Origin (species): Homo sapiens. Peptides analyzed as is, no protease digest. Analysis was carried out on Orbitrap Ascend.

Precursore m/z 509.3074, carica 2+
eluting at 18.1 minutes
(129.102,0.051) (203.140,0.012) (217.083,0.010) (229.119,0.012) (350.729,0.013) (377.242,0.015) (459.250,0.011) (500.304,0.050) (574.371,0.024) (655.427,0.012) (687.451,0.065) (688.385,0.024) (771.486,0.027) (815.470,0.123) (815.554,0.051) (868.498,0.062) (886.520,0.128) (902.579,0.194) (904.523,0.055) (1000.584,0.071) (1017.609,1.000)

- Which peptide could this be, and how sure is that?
  DSKIRSKAL (confidence 0.99)

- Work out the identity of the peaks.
  y2 = 203.140, precursor-H2O²⁺ = 500.304, y5 = 574.371, y6 = 687.451, b7 = 815.470, y7 = 815.554, b8-H2O = 868.498, b8 = 886.520, y8 = 902.579, precursor = 1017.609

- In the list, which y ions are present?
  y2, y5, y6, y7 and y8.

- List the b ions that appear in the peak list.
  b7 and b8.

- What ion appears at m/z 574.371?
  The ion y5 gives the peak at m/z 574.371; it corresponds to the last 5 residues (RSKAL), charge 1+.

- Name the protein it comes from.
  DNA repair nuclease/redox regulator APEX1 (APEX1, P27695), residues 297 to 305.